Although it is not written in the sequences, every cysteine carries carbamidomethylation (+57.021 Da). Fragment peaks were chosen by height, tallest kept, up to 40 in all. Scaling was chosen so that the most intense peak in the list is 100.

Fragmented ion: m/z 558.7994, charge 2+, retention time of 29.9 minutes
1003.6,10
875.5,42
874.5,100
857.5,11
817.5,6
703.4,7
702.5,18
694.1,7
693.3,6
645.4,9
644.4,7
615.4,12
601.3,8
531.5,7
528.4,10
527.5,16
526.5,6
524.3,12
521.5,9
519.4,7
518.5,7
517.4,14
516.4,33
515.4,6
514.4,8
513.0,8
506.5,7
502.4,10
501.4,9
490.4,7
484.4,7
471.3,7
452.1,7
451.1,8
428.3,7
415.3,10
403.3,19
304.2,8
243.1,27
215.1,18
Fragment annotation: {"y2 +ER": 304.2, "y3 +V": 403.3, "y4 +I": 516.4, "y5 +V": 615.4, "y6 +S": 702.5, "y7 +D": 817.5, "y8 +G": 874.5, "y9 +E": 1003.6, "b2 +IE": 243.1, "b4 +GD": 415.3, "b6 +SV": 601.3, "y8-NH3": 857.5, "b5-H2O": 484.4, "a2": 215.1, "y9^2 or b5": 502.4, "y4 isotope": 517.4, "y6 isotope": 703.4, "y8 isotope": 875.5}
Best candidate: IEGDSVIVER
Probability: 99%
Modifications: none; Elemental formula: C47H81N13O18; Mass error: +1.8 ppm; Explained intensity: 67%; Neutral mass: 1115.584 Da

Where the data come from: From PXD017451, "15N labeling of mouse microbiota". Stool protein extracted with SDS/urea buffer; day 0 light sample spiked 1:1 into each 15N-labelled sample; in-solution trypsin digestion; LC-MS/MS on LTQ Orbitrap Elite. Conditions of this sample: organism: Mus musculus gut microbiota; material: stool; treatment: 15N-labelled diet; mixture: labelled sample plus unlabelled day 0 reference. Peptides were produced with trypsin as the protease. Acquired on LTQ Orbitrap Elite with CID. Fragment masses are of low resolution, good to about 0.5 m/z.